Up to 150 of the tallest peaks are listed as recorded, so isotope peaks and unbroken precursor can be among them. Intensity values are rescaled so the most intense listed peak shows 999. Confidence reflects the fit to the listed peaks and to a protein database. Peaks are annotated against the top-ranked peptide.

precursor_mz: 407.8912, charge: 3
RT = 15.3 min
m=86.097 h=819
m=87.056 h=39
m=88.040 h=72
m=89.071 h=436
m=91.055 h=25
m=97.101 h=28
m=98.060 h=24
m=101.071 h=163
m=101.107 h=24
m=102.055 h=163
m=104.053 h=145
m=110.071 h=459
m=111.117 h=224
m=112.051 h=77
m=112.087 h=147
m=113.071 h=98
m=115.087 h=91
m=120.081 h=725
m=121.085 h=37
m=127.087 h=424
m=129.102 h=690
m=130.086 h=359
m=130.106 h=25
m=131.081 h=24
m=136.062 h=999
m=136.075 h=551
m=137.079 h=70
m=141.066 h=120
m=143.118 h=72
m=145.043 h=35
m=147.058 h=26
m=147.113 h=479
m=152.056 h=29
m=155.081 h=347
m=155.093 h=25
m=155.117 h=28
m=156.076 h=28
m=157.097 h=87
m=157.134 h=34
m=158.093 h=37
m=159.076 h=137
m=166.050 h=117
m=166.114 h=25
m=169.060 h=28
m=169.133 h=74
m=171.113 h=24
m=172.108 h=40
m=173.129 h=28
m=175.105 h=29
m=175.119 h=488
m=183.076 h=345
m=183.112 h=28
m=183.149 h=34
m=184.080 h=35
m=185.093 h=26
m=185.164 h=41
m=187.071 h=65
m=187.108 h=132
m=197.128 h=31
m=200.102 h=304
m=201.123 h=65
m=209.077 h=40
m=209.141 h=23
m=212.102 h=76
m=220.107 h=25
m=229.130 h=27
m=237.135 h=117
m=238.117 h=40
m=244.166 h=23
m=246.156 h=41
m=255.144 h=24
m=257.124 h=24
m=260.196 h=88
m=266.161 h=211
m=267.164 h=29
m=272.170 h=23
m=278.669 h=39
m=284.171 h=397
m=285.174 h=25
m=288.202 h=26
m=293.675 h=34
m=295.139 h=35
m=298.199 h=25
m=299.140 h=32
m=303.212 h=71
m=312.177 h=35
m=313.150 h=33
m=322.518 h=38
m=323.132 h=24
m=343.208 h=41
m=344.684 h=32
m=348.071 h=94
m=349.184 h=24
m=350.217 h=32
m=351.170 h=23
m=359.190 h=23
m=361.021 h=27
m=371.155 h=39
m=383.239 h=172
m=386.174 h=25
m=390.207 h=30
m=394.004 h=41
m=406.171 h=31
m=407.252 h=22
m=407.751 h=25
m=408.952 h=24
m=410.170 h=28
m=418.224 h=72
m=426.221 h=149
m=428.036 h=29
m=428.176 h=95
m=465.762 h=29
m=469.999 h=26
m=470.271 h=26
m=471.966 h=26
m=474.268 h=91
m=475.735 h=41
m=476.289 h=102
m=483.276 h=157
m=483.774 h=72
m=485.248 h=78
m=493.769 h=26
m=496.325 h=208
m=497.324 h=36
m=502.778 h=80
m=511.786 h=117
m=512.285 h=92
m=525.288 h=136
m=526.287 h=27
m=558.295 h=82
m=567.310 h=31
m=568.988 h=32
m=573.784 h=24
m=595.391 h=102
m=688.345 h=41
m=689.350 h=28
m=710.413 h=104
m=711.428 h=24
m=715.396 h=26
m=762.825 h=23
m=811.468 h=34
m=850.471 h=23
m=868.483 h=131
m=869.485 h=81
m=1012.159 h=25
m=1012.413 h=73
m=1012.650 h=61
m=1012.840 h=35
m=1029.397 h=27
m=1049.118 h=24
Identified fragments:
- y1, 147.11
- y2, 284.17
- y3, 383.24
- y4, 496.33
- y5, 595.39
- y5^2, 298.20
- y6, 710.41
- y7, 811.47
- y8, 868.48
- y9^2, 483.28
- y9^3, 322.52
- y10^2, 511.79
- b2, 200.10
- b3, 257.12
- y1-18, 129.10
- y1-17, 130.09
- y2-18, 266.16
- y8-18, 850.47
- y9-18^2, 474.27
- y10-18^2, 502.78
- y11-17^2, 567.31
- b2-17, 183.08
- a2, 172.11
- a3, 229.13
- internal GPG, 212.10
- internal GPGT, 313.15
- internal LVH, 350.22
- internal PGTD, 371.16
- L/I immonium, 86.10
- D immonium, 88.04
- Q immonium, 101.07
- K immonium, 101.11
- H immonium, 110.07
- y1-18 isotope, 130.11
- b2-17 isotope, 184.08
- y2-18 isotope, 267.16
- y2 isotope, 285.17
- y9^2 isotope, 483.77
- y4 isotope, 497.32
- y10^2 isotope, 512.29
- y8 isotope, 869.49
Top candidate: AQGPGTDVLVHK (secure)
Modifications: none | Elemental formula: C53H88N16O17 | Mass error: +0.4 ppm | Intensity explained: 41% | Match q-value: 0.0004

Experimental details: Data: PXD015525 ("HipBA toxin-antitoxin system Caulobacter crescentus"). Sample: Caulobacter vibrioides NA1000. Digestion protease: trypsin. Note that the data were acquired on Q Exactive with HCD fragmentation.